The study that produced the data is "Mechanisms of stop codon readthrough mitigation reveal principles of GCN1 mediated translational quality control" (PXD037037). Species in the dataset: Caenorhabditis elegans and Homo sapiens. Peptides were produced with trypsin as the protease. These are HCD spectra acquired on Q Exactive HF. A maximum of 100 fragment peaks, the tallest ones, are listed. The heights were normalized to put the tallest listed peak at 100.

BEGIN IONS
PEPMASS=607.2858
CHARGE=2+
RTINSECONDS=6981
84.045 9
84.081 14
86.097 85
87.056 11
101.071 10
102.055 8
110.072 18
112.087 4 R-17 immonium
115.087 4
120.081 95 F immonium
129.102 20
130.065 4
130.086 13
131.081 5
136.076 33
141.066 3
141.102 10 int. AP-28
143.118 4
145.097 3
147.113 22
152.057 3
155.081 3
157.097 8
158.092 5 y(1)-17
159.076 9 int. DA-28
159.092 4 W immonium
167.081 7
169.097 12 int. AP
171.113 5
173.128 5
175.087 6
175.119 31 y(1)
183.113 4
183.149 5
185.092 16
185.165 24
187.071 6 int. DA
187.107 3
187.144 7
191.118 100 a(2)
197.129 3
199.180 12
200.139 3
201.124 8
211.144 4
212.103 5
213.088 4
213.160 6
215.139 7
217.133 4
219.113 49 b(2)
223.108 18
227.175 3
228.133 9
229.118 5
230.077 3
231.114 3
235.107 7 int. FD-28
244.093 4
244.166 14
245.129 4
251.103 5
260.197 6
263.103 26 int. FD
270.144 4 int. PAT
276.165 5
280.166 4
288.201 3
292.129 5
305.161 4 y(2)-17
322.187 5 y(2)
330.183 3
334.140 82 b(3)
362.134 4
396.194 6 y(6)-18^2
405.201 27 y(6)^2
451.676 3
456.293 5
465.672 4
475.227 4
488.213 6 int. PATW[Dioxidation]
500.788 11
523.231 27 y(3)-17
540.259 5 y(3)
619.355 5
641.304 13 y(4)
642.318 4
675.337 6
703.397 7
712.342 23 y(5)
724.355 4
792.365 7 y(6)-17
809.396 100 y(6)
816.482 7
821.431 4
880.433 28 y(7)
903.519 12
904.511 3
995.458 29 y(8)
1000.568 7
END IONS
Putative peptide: AFDAPATW[Dioxidation]FR
Certainty: 90%
Modified residues: dioxidation on W8; Explained intensity: 54%; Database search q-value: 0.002; Source protein: NADH dehydrogenase [ubiquinone] 1 beta subcomplex subunit 10 (ndub-10, Q93831); Location: 43-52; Species: Caenorhabditis elegans